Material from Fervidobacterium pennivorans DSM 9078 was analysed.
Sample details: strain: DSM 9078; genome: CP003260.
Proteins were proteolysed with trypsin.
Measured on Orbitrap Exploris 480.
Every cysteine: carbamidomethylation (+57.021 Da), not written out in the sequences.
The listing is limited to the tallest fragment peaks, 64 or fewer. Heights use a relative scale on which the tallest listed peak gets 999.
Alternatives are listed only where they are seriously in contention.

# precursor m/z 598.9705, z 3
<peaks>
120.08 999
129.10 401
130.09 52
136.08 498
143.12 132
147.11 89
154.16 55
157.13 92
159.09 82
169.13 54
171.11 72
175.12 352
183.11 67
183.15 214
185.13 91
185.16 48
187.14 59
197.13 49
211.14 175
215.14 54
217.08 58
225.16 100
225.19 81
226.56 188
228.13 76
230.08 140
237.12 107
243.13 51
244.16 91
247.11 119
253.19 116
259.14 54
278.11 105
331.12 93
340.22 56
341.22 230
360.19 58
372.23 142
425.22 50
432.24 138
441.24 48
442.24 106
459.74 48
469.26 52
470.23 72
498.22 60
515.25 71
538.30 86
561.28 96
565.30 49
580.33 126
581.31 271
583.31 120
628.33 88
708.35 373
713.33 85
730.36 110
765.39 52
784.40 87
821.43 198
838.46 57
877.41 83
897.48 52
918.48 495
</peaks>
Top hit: MKLENNFPLFEWAR
Posterior probability: 99%
Modifications: none; Chemical formula: C84H123N21O21S; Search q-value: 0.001; From protein: Methyltransferase (Ferpe_1738, H9UE48); Residues: 310-323; Protein's organism: Fervidobacterium pennivorans; Observed mass: 1793.890 Da; Order not shown by the fragments: M1-N6, W12-A13
Fragment matches: 120.08 (Imm-F); 159.09 (Imm-W); 175.12 (y1); 432.24 (y3); 459.74 (y7^2+); 561.28 (y4); 708.35 (y5); 713.33 (b6-17); 730.36 (b6); 821.43 (y6); 877.41 (b7); 918.48 (y7)